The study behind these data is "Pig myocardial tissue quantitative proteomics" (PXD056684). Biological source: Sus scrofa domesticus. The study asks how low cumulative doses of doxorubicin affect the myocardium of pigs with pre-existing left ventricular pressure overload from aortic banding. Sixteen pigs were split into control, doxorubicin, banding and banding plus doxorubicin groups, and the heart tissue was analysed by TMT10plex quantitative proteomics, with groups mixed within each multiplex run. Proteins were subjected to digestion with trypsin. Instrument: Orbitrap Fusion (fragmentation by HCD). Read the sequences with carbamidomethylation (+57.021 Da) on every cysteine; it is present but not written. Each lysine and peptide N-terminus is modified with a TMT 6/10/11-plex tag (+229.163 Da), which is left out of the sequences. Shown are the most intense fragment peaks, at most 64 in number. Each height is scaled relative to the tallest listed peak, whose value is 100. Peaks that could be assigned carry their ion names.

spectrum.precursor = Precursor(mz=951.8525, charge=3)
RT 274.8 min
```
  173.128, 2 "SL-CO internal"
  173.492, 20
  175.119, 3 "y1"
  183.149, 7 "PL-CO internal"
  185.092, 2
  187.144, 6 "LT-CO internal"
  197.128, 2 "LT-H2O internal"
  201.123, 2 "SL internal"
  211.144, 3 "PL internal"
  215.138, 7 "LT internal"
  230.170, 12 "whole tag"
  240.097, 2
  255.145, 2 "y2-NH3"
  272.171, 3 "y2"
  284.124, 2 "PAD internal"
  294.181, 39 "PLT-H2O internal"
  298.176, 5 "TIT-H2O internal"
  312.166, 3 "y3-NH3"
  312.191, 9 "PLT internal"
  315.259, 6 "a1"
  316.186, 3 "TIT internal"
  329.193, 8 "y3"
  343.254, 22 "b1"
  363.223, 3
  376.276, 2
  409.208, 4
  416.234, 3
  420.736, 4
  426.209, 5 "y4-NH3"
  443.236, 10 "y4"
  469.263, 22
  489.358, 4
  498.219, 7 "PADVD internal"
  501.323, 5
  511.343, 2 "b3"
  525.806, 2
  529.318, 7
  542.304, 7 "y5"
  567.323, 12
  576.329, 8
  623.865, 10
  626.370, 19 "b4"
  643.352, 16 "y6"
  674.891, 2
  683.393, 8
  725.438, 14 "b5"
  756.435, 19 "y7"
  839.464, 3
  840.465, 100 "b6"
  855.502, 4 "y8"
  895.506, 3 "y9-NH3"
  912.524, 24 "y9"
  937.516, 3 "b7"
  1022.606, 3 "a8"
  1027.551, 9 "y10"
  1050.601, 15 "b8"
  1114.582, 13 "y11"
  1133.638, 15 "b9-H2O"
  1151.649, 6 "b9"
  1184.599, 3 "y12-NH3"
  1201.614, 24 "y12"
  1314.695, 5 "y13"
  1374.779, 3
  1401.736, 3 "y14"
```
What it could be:
  IPADVDPLTITSSLSSDGVLTVNGPR [99%]
Mods: only the fixed ones
Molecular formula: C121[13C]4H210N31[15N]O43
Precursor mass error: +0.8 ppm
Share of listed intensity explained: 79%
Neutral mass: 2852.536 Da
Order not shown by the fragments: P2-A3, I10-S12